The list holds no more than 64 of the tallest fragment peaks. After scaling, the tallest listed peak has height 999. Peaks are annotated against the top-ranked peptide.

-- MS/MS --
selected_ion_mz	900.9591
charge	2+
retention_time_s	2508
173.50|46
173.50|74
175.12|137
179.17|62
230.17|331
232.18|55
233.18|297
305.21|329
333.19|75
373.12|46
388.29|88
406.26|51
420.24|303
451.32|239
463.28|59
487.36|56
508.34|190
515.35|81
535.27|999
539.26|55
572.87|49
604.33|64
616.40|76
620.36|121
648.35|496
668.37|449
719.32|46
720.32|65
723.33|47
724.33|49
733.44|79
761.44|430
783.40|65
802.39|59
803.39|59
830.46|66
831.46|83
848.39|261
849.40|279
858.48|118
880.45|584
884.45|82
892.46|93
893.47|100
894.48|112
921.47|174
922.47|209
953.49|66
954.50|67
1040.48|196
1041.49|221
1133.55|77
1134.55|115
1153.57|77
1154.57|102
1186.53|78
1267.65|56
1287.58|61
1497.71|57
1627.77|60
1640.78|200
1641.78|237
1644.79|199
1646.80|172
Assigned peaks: 451.32 = y1; 508.34 = y2; 668.37 = y3; 783.40 = y4; 880.45 = y5; 1040.48 = y6; 1153.57 = y7; 420.24 = b1; 535.27 = b2; 648.35 = b3; 761.44 = b4; 921.47 = b5; 1133.55 = b7; 620.36 = a3; 733.44 = a4; 893.47 = a5; 373.12 = int. C(+57.02)PD; 305.21 = tag ion; 894.48 = a5 M+1; 1041.49 = y6 M+1; 1154.57 = y7 M+1
Putative peptide: (+304.21)-DDILC(+57.02)PDC(+57.02)GK(+304.21), confident, 99%
Mods: a TMTpro tag on the N-terminus, carbamidomethylation on C5, carbamidomethylation on C8 and a TMTpro tag on K10; Chemical formula: C63[13C]14H127N15[15N]4O25S2; Calculated mass: 1799.9043 Da; Backbone bonds with an ion: 9 of 9; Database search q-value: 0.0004; From protein: Four and a half LIM domains protein 2 (Fhl2, O35115); Protein positions: 268-277; Measured neutral mass: 1799.904 Da; Order taken from the database: none

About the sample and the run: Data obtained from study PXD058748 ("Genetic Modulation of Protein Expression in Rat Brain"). Taxonomy: Rattus norvegicus. Recorded for this sample: material: whole brain. Digestion protease: trypsin. The fragmentation method was HCD, and the measurements were made on Orbitrap Fusion.